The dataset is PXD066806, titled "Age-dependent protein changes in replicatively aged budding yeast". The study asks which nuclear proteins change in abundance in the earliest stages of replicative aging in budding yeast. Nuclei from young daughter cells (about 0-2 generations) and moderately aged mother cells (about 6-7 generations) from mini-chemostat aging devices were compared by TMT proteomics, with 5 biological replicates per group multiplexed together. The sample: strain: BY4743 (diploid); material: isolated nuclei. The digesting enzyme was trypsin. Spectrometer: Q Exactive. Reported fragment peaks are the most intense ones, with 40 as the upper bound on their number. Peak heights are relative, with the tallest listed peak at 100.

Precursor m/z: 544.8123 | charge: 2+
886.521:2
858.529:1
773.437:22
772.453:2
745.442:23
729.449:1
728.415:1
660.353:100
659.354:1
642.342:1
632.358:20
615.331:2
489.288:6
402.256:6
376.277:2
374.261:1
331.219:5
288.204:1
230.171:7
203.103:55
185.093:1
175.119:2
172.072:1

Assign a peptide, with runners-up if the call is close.
  (tmt)-TASGNIIPS, probability 99%

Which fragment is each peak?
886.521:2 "b7"
858.529:1 "a7"
773.437:22 "b6"
772.453:2 "?"
745.442:23 "a6"
729.449:1 "?"
728.415:1 "?"
660.353:100 "b5"
659.354:1 "?"
642.342:1 "b5-18"
632.358:20 "a5"
615.331:2 "?"
489.288:6 "b3"
402.256:6 "b2"
376.277:2 "?"
374.261:1 "a2"
331.219:5 "b1"
288.204:1 "?"
230.171:7 "tag ion"
203.103:55 "y2"
185.093:1 "y2-18"
175.119:2 "?"
172.072:1 "internal GN"

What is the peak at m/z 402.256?
The identity of the m/z 402.256 peak is b2: the first 2 residues (TA), charge 1+.

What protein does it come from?
Glyceraldehyde-3-phosphate dehydrogenase 1 (TDH1, P00360), residues 199 to 207 (shared; other genes: 2).

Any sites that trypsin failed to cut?
Zero.

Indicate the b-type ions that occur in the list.
b1, b2, b3, b5, b6 and b7.